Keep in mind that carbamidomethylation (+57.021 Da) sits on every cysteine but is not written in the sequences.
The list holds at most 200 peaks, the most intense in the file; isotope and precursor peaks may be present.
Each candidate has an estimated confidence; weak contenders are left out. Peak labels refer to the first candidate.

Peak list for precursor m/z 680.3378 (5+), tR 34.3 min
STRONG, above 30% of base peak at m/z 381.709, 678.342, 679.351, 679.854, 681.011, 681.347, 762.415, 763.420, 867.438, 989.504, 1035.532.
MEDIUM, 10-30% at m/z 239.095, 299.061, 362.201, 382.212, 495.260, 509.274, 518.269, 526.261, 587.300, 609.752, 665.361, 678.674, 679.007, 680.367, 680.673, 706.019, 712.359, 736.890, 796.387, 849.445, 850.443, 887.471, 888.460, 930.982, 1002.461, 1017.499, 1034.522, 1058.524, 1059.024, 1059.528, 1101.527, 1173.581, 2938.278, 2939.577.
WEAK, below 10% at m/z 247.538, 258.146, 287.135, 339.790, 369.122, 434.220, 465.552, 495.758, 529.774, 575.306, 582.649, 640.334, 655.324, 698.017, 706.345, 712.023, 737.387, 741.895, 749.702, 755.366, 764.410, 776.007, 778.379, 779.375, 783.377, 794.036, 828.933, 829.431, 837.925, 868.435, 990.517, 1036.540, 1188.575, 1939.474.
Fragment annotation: {"762.415": "y7", "763.420": "y7 isotope", "381.709": "y7^2+", "678.342": "b20^3+", "1035.532": "b10", "849.445": "y8", "678.674": "b20^3+ isotope", "665.361": "y6", "362.201": "y3", "509.274": "y4", "712.359": "b21^3+ isotope", "1017.499": "y10-17", "850.443": "y8 isotope", "930.982": "b18^2+", "1173.581": "b23-18^2+", "679.007": "b20^3+ 2nd isotope", "382.212": "y7^2+ isotope", "887.471": "b17^2+", "1059.024": "b21-18^2+ isotope", "1059.528": "b21-18^2+ 2nd isotope", "1058.524": "b21-18^2+", "518.269": "b10^2+", "736.890": "b14^2+", "1034.522": "y10", "837.925": "b16^2+", "829.431": "b16-18^2+ isotope", "828.933": "b16-18^2+", "712.023": "b21^3+", "1036.540": "b10 isotope", "737.387": "b14^2+ isotope", "640.334": "int. PKPDTT", "258.146": "int. GLS", "287.135": "int. TGQ"}
Top candidate: TRAPGLSSQHPKPDTTVSGDTETGQSPGVFNTK
P(correct): 90%
Alternatives: none found
Molecular formula: C143H229N43O53; Mass error: -0.6 ppm; Intensity explained: 49%; Order not shown by the fragments: T1-H10, P11-D14, G19-D20, E22-T23, G24-Q25, G28-V29, N31-K33

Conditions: The sample material stems from Homo sapiens. Extracellular vesicles isolated from macrophage culture supernatants, digested and analysed by LC-MS/MS on a Q Exactive. Conditions of this sample: material: extracellular vesicles from monocyte-derived macrophages. Digested with trypsin. How were the ions fragmented? By HCD.